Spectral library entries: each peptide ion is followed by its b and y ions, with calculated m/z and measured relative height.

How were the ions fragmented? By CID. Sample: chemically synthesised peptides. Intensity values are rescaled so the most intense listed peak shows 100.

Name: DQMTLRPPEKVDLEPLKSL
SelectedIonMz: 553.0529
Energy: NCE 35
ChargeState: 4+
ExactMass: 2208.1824
msms:
  656.04: 100  # y17^3+
  612.36: 35  # y16^3+
  244.09: 7  # b2
  732.92: 5  # y13^2+
  540.98: 4  # y14^3+
  578.68: 4  # y15^3+
  279.19: 3  # y5^2+
  557.37: 3  # y5
  693.37: 3  # b18^3+
  705.86: 2  # b12^2+
  373.19: 1  # b6^2+
  375.13: 1  # b3
  488.95: 1  # y13^3+
  534.76: 1  # b9^2+
  745.37: 1  # b6
  826.92: 1  # b14^2+

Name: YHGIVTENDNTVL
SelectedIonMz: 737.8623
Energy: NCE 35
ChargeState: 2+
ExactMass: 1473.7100
msms:
  672.31: 100  # b12^2+
  622.78: 42  # b11^2+
  671.35: 37  # b6
  570.30: 22  # b5
  905.42: 15  # y8
  1244.55: 14  # b11
  675.33: 8  # y6
  800.39: 8  # b7
  1029.46: 7  # b9
  1143.51: 7  # b10
  471.24: 5  # b4
  656.33: 5  # y12^2+
  231.17: 3  # y2
  301.13: 3  # b2
  358.15: 3  # b3
  572.26: 3  # b10^2+
  804.37: 3  # y7
  914.44: 3  # b8
  561.29: 2  # y5
  1004.49: 2  # y9

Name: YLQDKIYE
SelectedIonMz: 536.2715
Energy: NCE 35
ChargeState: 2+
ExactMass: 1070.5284
msms:
  795.39: 100  # y6
  924.48: 49  # b7
  277.15: 44  # b2
  761.42: 44  # b6
  311.12: 43  # y2
  667.33: 29  # y5
  405.21: 13  # b3
  462.74: 13  # b7^2+
  398.20: 12  # y6^2+
  648.34: 10  # b5
  520.24: 6  # b4
  908.47: 5  # y7
  424.21: 4  # y3
  454.74: 4  # y7^2+
  552.30: 3  # y4
  381.21: 1  # b6^2+

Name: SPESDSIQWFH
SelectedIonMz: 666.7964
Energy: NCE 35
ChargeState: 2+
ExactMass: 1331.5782
msms:
  623.28: 100  # y10^2+
  574.75: 91  # y9^2+
  617.28: 74  # y4
  489.22: 54  # y3
  1019.46: 50  # y8
  817.40: 48  # y6
  603.23: 37  # b6
  716.31: 33  # b7
  844.37: 33  # b8
  932.43: 33  # y7
  516.19: 30  # b5
  1148.50: 30  # y9
  730.37: 24  # y5
  314.13: 17  # b3
  303.15: 13  # y2
  401.17: 11  # b4
  1030.45: 11  # b9
  1177.52: 11  # b10
  510.23: 9  # y8^2+
  409.20: 4  # y6^2+

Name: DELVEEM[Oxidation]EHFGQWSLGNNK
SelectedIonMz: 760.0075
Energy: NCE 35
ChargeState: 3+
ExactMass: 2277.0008
msms:
  911.40: 100  # y15^2+
  960.93: 75  # y16^2+
  1017.47: 50  # y17^2+
  846.88: 18  # y14^2+
  358.16: 15  # b3
  632.34: 13  # y6
  245.08: 11  # b2
  457.23: 9  # b4
  818.42: 9  # y7
  715.31: 8  # b6
  730.80: 8  # b12^2+
  867.36: 8  # b14^2+
  432.22: 7  # y4
  545.30: 7  # y5
  782.35: 7  # y13^2+
  823.84: 7  # b13^2+
  952.41: 7  # b16^2+
  708.84: 6  # y12^2+
  586.27: 5  # b5
  862.35: 5  # b7
  923.90: 5  # b15^2+
  1066.45: 5  # b18^2+
  644.32: 4  # y11^2+
  666.77: 4  # b11^2+
  1009.43: 4  # b17^2+
  638.26: 3  # b10^2+
  946.47: 3  # y8
  1003.50: 3  # y9
  261.16: 2  # y2
  409.71: 2  # y7^2+
  502.25: 2  # y9^2+
  564.73: 2  # b9^2+
  575.79: 2  # y10^2+
  991.39: 2  # b8
  1081.99: 2  # y18^2+
  1128.45: 2  # b9
  375.20: 1  # y3
  1275.52: 1  # b10

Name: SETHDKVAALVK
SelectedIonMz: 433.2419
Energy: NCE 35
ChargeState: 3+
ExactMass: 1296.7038
msms:
  541.32: 100  # y10^2+
  501.34: 27  # y5
  217.08: 12  # b2
  399.19: 10  # b7^2+
  526.77: 9  # b10^2+
  698.31: 8  # b6
  364.76: 7  # y7^2+
  490.80: 7  # y9^2+
  600.41: 7  # y6
  300.71: 6  # y6^2+
  422.27: 6  # y8^2+
  605.84: 6  # y11^2+
  570.22: 5  # b5
  147.11: 4  # y1
  246.18: 4  # y2
  576.31: 4  # b11^2+
  349.66: 3  # b6^2+
  359.27: 3  # y3
  455.19: 2  # b4
  470.23: 2  # b9^2+
  843.53: 2  # y8
  318.13: 1  # b3

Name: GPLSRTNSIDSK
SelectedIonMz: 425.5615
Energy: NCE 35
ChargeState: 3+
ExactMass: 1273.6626
msms:
  560.80: 100  # y10^2+
  504.26: 50  # y9^2+
  234.14: 32  # y2
  521.27: 31  # b10^2+
  407.21: 19  # b8^2+
  155.08: 10  # b2
  268.17: 6  # b3
  460.74: 4  # y8^2+
  549.29: 3  # y5
  349.17: 2  # y3
  355.20: 2  # b4
  363.70: 2  # b7^2+
  462.26: 2  # y4
  147.11: 1  # y1
  511.30: 1  # b5

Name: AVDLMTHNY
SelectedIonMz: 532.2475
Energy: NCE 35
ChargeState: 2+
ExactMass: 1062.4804
msms:
  893.38: 100  # y7
  665.27: 62  # y5
  286.14: 31  # b3
  399.22: 29  # b4
  433.18: 24  # y3
  768.37: 22  # b7
  778.36: 20  # y6
  441.71: 19  # b8^2+
  882.41: 19  # b8
  171.11: 18  # b2
  631.31: 15  # b6
  182.08: 11  # y1
  296.12: 11  # y2
  447.19: 6  # y7^2+
  496.73: 4  # y8^2+
  384.69: 3  # b7^2+

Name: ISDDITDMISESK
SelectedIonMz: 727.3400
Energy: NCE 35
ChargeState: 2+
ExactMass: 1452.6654
msms:
  910.42: 100  # y8
  450.22: 41  # y4
  809.37: 28  # y7
  1253.56: 28  # y11
  1004.46: 22  # b9
  431.18: 21  # b4
  544.26: 17  # b5
  1023.50: 17  # y9
  563.30: 14  # y5
  694.34: 14  # y6
  1340.59: 13  # y12
  1138.53: 11  # y10
  627.28: 10  # y11^2+
  891.38: 10  # b8
  760.34: 8  # b7
  670.80: 6  # y12^2+
  645.31: 5  # b6
  1220.54: 5  # b11
  234.14: 4  # y2
  363.19: 3  # y3
  1307.57: 3  # b12
  316.15: 2  # b3
  1091.49: 2  # b10

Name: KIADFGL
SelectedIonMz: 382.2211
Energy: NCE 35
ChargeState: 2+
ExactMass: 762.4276
msms:
  632.34: 100  # b6
  575.32: 41  # b5
  451.22: 34  # y4
  313.22: 33  # b3
  522.26: 25  # y5
  428.25: 24  # b4
  132.10: 22  # y1
  189.12: 22  # y2
  336.19: 21  # y3
  242.19: 15  # b2
  316.67: 8  # b6^2+